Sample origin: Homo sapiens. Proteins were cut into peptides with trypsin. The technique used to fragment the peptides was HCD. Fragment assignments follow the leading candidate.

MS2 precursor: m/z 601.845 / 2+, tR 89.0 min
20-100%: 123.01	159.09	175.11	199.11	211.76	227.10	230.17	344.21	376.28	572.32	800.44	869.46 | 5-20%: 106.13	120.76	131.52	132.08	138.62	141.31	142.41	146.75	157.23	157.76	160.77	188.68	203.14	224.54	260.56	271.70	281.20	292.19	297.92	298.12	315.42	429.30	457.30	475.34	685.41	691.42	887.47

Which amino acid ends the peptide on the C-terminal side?
It is alanine (A).

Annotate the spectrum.
572.32 (b3); 800.44 (b5); 230.17 (whole tag); 344.21 (b1); 869.46 (b6-18); 685.41 (b4); 457.30 (b2); 429.30 (a2); 887.47 (b6); 203.14 (y2)

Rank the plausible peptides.
[TMT6plex]-NLDLDSIIA [99%]

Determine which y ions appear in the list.
y2.

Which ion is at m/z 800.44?
m/z 800.44 corresponds to b5, i.e. the first 5 residues (NLDLD), charge 1+.